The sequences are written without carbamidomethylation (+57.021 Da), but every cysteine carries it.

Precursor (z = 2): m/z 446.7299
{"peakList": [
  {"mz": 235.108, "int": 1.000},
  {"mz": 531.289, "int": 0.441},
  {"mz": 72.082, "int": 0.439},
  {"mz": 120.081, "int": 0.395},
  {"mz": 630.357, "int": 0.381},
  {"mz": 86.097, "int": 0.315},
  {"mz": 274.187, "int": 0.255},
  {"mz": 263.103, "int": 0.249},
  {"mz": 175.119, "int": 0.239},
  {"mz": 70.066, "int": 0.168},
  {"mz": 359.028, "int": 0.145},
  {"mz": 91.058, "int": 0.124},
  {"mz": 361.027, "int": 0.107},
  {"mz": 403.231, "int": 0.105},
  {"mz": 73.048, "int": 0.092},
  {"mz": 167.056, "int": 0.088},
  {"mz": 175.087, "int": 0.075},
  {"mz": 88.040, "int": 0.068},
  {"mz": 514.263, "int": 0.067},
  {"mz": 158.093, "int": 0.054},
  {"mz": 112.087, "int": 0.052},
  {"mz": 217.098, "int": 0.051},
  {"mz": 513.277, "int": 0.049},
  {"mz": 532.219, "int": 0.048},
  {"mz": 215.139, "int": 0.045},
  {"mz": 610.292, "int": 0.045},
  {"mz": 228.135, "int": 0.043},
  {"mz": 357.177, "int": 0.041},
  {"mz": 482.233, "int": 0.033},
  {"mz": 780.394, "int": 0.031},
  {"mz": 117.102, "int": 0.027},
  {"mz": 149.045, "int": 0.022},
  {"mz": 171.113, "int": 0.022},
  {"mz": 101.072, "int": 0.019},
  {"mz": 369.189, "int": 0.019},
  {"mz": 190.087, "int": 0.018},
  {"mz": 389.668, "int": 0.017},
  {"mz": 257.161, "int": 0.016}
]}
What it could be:
- DFVQEVR (0.99)
Formula: C39H61N11O13; Calculated mass: 891.4450 Da; Mass error: +0.2 ppm; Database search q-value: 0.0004; Protein's organism: Leishmania mexicana; Neutral mass: 891.445 Da
Peak annotations: {"175.119": "y1", "274.187": "y2", "403.231": "y3", "531.289": "y4", "630.357": "y5", "263.103": "b2", "158.093": "y1-NH3", "257.161": "y2-NH3", "513.277": "y4-H2O", "514.263": "y4-NH3", "88.040": "a1", "235.108": "a2", "228.135": "int(VQ)", "357.177": "int(VQE)", "72.082": "imm V", "101.072": "imm Q", "112.087": "imm R-NH3", "120.081": "imm F"}

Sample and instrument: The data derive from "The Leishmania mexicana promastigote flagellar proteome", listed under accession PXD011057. Sample organism: Leishmania mexicana MHOM/GT/2001/U1103. Sample details: run type: fraction series; time: promastigote stage; material: deflagellated cell bodies; extract: detergent-soluble (1% octylglucoside supernatant); fraction: gel slice 3. The peptides result from digestion with trypsin. The data come from Q Exactive.